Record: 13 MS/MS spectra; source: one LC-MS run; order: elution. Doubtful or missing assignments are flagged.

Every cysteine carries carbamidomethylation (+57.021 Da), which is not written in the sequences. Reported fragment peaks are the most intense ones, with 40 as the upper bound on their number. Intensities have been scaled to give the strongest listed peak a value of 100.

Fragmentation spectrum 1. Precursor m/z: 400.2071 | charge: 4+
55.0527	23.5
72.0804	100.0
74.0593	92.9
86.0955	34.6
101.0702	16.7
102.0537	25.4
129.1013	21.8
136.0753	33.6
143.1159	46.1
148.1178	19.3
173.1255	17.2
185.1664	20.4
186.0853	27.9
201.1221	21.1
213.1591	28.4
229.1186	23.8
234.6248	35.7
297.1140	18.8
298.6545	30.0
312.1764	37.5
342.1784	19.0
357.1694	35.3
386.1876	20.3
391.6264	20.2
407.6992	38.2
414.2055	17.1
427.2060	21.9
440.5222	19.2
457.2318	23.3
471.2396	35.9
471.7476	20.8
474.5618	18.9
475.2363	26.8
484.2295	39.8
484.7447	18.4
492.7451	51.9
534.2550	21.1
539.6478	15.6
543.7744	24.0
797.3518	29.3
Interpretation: VEANVTAVTK(carb)DDHR
Match probability: 0.90
Share of listed intensity explained: 49%
Protein: Small ribosomal subunit protein eS1 (rps3AR, I3R3R3)
Protein positions: 100-113
Species: Haloferax mediterranei
Residues whose order the peaks leave open: V1-E2, A3-N4, V5-T6, K10-D11
Fragment matches: 72.0804 is imm V, 74.0593 is imm T, 201.1221 is a2, 229.1186 is b2, 312.1764 is y2, 357.1694 is y5++, 407.6992 is y6++, 414.2055 is b4, 427.2060 is y3, 457.2318 is y7++, 475.2363 is b13+++, 484.2295 is y8-NH3++, 492.7451 is y8++, 534.2550 is y9-H2O++, 797.3518 is y6-NH3

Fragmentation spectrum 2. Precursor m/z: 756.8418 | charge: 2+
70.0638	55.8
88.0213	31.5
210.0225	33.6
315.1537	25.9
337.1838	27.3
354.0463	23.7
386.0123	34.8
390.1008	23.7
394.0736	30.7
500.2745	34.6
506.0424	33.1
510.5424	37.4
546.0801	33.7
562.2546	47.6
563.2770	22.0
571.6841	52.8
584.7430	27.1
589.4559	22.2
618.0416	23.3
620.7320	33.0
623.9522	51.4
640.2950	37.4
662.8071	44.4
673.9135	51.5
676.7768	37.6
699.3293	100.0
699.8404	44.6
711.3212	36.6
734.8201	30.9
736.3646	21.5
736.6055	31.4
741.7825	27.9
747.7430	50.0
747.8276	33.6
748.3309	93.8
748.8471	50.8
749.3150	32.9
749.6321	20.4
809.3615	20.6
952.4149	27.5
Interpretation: DCLGGVVVEGENSR, carrying a sodium ion in place of a proton (+21.982 Da) at an undetermined site
Match probability: 0.40
Fragment matches: 562.2546 is y5, 747.8276 is prec-H2O++, 748.3309 is prec-NH3++

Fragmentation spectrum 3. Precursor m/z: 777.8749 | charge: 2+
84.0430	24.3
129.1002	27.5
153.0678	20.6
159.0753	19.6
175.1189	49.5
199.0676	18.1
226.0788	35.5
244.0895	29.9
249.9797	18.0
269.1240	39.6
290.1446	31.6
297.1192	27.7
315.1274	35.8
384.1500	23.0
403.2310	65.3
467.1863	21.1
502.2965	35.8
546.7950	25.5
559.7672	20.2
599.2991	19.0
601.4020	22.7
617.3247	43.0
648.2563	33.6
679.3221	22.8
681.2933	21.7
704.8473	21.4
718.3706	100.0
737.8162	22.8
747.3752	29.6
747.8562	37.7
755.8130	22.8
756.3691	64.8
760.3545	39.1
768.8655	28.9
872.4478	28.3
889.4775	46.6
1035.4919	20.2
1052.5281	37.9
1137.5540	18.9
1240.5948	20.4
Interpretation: ENASTYK(carb)TDVLDR
Match probability: 0.90
Share of listed intensity explained: 60%
Protein: Adhesin (znuA, I3R775)
Protein positions: 197-209
Species: Haloferax mediterranei
Residues whose order the peaks leave open: E1-N2, S4-T5
Fragment matches: 84.0430 is imm E-H2O, 159.0753 is internal-AS, 175.1189 is y1, 226.0788 is b2-H2O, 244.0895 is b2, 290.1446 is y2, 297.1192 is b3-H2O, 315.1274 is b3, 384.1500 is b4-H2O, 403.2310 is y3, 502.2965 is y4, 617.3247 is y5, 648.2563 is b6-H2O, 704.8473 is y12-NH3++, 718.3706 is y6, 768.8655 is prec-H2O++, 872.4478 is y7-NH3, 889.4775 is y7, 1035.4919 is y8-NH3, 1052.5281 is y8, 1240.5948 is y10

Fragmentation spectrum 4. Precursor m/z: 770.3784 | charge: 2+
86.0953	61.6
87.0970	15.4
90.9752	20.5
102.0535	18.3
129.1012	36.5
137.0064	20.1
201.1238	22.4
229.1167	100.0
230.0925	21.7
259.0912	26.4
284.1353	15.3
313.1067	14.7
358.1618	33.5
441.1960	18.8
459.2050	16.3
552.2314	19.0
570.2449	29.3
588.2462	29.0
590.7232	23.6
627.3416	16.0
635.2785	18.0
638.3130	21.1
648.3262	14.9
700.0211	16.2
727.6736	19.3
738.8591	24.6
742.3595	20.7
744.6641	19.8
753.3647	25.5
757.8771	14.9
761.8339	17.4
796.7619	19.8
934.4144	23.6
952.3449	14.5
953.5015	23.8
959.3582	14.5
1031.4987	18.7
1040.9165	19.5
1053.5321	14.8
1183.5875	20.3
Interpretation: IDEETVEVYTS(fo)VK
Match probability: 0.25
Alternatives: IDEETVEVYT(fo)SVK (confidence 0.10)
Fragment matches for the first candidate: 86.0953 is imm L/I, 102.0535 is imm E, 129.1012 is y1-H2O, 201.1238 is a2, 229.1167 is b2, 358.1618 is b3, 459.2050 is internal-EETV, 570.2449 is b5-H2O, 588.2462 is b5, 1053.5321 is y9

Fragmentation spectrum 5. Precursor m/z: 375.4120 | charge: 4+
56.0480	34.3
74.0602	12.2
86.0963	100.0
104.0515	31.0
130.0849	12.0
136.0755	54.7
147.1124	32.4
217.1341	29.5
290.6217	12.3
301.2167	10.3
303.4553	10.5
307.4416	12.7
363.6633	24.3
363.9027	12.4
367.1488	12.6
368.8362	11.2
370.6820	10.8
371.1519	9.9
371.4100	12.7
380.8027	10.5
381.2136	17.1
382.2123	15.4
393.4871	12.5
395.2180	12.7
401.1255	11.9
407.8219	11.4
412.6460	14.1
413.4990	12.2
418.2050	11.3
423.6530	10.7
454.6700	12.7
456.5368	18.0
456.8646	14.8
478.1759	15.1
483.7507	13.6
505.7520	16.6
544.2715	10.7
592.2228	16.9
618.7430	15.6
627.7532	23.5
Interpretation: MLADNLSGDYSFK with a calcium ion in place of two protons (+37.947 Da); the site is not settled
Match probability: 0.30
Fragment matches: 74.0602 is y1++, 86.0963 is imm L/I, 104.0515 is imm M, 130.0849 is y1-NH3, 136.0755 is imm Y, 147.1124 is y1, 217.1341 is a2, 371.1519 is prec-NH3++++, 381.2136 is y3, 412.6460 is y7-NH3++, 544.2715 is y4, 592.2228 is y10++, 618.7430 is y11-H2O++, 627.7532 is y11++

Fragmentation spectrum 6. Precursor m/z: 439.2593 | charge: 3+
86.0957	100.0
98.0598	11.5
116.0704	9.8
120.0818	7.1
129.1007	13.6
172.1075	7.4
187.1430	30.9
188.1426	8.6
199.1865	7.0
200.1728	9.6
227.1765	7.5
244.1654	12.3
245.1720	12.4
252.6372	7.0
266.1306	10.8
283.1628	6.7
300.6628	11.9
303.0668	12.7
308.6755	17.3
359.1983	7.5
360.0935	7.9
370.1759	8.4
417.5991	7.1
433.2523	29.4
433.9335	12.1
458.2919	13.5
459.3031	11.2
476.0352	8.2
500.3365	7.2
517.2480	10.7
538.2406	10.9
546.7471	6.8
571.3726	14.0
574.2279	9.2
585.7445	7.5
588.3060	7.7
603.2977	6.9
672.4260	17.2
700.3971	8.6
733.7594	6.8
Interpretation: MKN(deam)GVLTITLPK
Match probability: 0.70
Fragment matches: 86.0957 is imm L/I, 129.1007 is y1-H2O, 244.1654 is y2, 266.1306 is b5++, 433.2523 is prec-H2O+++, 458.2919 is y4, 571.3726 is y5, 672.4260 is y6

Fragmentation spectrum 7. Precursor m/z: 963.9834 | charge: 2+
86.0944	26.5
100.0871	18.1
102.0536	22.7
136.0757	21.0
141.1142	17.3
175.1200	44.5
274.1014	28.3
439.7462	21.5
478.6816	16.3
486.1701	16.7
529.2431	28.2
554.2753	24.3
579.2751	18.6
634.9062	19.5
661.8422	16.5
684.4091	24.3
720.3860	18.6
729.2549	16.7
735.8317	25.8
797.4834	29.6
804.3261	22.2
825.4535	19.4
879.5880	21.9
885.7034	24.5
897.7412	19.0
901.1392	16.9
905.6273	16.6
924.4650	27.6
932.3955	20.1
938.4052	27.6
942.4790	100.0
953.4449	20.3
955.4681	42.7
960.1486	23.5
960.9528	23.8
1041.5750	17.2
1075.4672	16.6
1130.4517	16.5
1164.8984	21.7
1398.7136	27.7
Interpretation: YDHIEDLEDIPK(carb)QLR
Match probability: 0.40
Fragment matches: 86.0944 is imm L/I, 102.0536 is imm E, 136.0757 is imm Y, 175.1200 is y1, 529.2431 is b4, 684.4091 is y5, 797.4834 is y6, 955.4681 is prec-NH3++, 1041.5750 is y8, 1130.4517 is b9, 1398.7136 is y11

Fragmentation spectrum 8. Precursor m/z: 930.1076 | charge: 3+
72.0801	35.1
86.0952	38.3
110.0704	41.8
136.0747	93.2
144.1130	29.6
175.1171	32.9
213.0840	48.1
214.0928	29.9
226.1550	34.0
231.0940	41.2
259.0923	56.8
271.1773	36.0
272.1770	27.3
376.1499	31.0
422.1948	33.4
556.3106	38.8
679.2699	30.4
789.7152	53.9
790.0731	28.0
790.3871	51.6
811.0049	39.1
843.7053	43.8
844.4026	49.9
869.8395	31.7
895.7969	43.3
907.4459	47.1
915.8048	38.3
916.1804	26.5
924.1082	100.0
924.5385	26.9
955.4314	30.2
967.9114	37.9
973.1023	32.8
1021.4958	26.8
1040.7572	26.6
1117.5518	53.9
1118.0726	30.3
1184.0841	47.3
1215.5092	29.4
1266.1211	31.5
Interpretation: EEYPDIEVTENPVAGGAGQNLHAVIK and a calcium ion in place of two protons (+37.947 Da), position not fixed by the fragments
Match probability: 0.40
Fragment matches: 72.0801 is imm V, 86.0952 is imm L/I, 110.0704 is imm H, 136.0747 is imm Y, 231.0940 is a2, 259.0923 is b2, 376.1499 is internal-YPD, 907.4459 is y18++, 924.1082 is prec-H2O+++, 1021.4958 is y20++, 1184.0841 is y23++

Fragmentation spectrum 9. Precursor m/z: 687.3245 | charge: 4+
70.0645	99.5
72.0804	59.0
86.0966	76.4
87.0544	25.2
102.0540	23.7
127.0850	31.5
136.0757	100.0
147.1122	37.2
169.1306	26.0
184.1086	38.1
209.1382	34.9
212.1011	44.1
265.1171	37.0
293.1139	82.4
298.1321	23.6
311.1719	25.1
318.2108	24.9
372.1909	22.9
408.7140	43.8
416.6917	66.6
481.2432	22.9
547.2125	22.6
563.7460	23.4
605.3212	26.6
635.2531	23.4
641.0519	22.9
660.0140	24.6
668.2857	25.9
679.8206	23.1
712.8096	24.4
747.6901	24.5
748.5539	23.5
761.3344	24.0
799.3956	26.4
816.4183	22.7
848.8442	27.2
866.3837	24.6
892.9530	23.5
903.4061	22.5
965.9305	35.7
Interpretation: YEGTGGPVAALGGWHMTMNPNATDK(carb)K
Match probability: 0.30
Alternatives: YEGTGGPVAALGGWHMTMNPNATDKK(carb) (confidence 0.10)
Fragment matches for the first candidate: 70.0645 is imm P, 72.0804 is imm V, 86.0966 is imm L/I, 87.0544 is imm N, 102.0540 is imm E, 136.0757 is imm Y, 147.1122 is y1, 184.1086 is internal-NP-CO, 212.1011 is internal-NP, 265.1171 is a2, 293.1139 is b2, 311.1719 is internal-GGPV, 318.2108 is y2, 408.7140 is y7++, 547.2125 is b6-H2O, 605.3212 is y5, 761.3344 is b8, 799.3956 is y7-NH3, 816.4183 is y7, 903.4061 is b10, 965.9305 is b19++

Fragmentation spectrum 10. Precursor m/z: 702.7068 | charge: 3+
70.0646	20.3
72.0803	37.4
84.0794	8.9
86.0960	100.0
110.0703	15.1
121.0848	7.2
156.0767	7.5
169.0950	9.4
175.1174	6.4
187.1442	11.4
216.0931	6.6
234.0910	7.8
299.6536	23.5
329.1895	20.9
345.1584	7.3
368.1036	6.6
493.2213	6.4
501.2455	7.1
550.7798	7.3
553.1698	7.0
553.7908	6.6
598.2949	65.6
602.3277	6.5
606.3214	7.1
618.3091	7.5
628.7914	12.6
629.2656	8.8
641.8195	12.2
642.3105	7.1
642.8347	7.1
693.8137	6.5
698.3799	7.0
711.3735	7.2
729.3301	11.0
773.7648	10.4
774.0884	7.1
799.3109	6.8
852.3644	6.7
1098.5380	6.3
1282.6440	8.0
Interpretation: LLIEEGDVNDIALIPGDPGR
Match probability: 0.90
Share of listed intensity explained: 57%
Protein: Nucleoside phosphorylase (udp, I3R7U7)
Protein positions: 7-26
Species: Haloferax mediterranei
Residues whose order the peaks leave open: L1-D10, I11-A12, G16-D17, P18-G19
Fragment matches: 70.0646 is imm P, 72.0803 is imm V, 86.0960 is imm L/I, 175.1174 is y1, 299.6536 is y6++, 329.1895 is y3, 501.2455 is y5, 553.7908 is y11-NH3++, 598.2949 is y6, 711.3735 is y7, 1098.5380 is b10, 1282.6440 is b12

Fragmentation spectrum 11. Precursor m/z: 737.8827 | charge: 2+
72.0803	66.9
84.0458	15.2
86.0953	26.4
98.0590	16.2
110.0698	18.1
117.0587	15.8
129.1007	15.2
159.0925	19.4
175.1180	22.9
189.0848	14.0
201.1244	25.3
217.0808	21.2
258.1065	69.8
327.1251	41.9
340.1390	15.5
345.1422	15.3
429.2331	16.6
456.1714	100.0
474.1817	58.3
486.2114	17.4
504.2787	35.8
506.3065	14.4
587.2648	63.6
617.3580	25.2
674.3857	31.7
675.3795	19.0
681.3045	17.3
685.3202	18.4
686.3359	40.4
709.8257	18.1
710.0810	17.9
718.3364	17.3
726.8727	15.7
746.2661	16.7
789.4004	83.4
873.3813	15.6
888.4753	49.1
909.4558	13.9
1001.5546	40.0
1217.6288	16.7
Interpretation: (carb)-DVSELVDGIDTLR
Match probability: 0.90
Share of listed intensity explained: 71%
Protein: Gas vesicle protein C (gvpC, Q02228)
Protein positions: 40-52
Species: Haloferax mediterranei
Residues whose order the peaks leave open: D1-V2, D10-L12
Fragment matches: 72.0803 is imm V, 86.0953 is imm L/I, 175.1180 is y1, 189.0848 is internal-SE-CO, 217.0808 is internal-SE, 258.1065 is b2, 327.1251 is b3-H2O, 345.1422 is b3, 429.2331 is internal-VSEL, 456.1714 is b4-H2O, 474.1817 is b4, 504.2787 is y4, 587.2648 is b5, 617.3580 is y5, 674.3857 is y6, 686.3359 is b6, 789.4004 is y7, 888.4753 is y8, 1001.5546 is y9, 1217.6288 is y11

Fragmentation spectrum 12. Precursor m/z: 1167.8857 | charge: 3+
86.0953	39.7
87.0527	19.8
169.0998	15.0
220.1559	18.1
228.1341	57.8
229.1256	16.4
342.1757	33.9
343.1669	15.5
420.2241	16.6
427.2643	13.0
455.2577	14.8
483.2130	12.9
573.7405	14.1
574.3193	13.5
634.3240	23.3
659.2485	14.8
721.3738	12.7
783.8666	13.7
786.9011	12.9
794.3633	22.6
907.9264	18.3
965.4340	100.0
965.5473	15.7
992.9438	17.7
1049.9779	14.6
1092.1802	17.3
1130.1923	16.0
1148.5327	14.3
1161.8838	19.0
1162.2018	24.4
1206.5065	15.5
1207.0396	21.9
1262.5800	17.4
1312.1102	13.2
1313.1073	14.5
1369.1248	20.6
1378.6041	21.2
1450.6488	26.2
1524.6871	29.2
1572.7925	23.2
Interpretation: LNNLFYNVEVVEDAGVDPASIDSPSALVDAMAK with a calcium ion in place of two protons (+37.947 Da) (unlocalised)
Match probability: 0.40
Fragment matches: 86.0953 is imm L/I, 228.1341 is b2, 342.1757 is b3, 420.2241 is y4, 427.2643 is a4, 455.2577 is b4, 634.3240 is y6, 786.9011 is y16++, 1092.1802 is y31+++, 1130.1923 is y32+++, 1148.5327 is y23++, 1161.8838 is prec-H2O+++, 1162.2018 is prec-NH3+++, 1262.5800 is y25++, 1312.1102 is y26++, 1369.1248 is y27++, 1450.6488 is y28++, 1572.7925 is y16

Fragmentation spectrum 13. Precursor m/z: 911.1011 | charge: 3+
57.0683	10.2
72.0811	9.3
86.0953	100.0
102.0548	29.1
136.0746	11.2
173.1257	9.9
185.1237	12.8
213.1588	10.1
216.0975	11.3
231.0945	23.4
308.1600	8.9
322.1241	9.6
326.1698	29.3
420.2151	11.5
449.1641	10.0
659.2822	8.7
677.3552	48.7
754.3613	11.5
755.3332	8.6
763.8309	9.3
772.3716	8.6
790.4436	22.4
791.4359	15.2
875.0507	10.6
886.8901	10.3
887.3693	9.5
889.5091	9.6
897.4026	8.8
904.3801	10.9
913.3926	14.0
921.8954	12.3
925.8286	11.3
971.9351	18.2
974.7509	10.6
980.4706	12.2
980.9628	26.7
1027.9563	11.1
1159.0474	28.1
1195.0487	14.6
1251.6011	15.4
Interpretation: ETLAEDIGEETLADFDAVLGSLSSAR and a sodium ion in place of a proton (+21.982 Da), position not fixed by the fragments
Match probability: 0.40
Fragment matches: 72.0811 is imm V, 86.0953 is imm L/I, 102.0548 is a1, 213.1588 is internal-VL, 231.0945 is b2, 326.1698 is b3-H2O, 420.2151 is y4, 449.1641 is internal-ADFD, 659.2822 is b6, 677.3552 is y7, 754.3613 is b7-H2O, 772.3716 is b7, 790.4436 is y8, 889.5091 is y9, 971.9351 is y19-NH3++, 980.4706 is y19++, 1159.0474 is y22++

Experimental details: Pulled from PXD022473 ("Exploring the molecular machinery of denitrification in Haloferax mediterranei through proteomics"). Species of origin: Haloferax mediterranei ATCC 33500. Membrane pellet solubilised with Triton X-100, enriched by DEAE-Sepharose then Q-Sepharose; TCA precipitation, reduction, alkylation, trypsin in-solution digestion, C18 desalting; Agilent 1290 LC with AdvanceBio peptide mapping column, 6550 QTOF, positive ESI, Auto MS/MS top 20. The sample: strain: R-4 (ATCC 33500); material: membrane fraction (detergent micelles); genotype: wild type; treatment: anaerobic with 50 mM nitrate (denitrifying); time: 6 days anaerobic incubation; medium: 20% salt water with 0.5% yeast extract; extract: Triton X-100 solubilised membrane proteins; method: reversed-phase peptide LC, positive ESI QTOF, Auto MS/MS. The protease used was trypsin. Dissociation method: CID.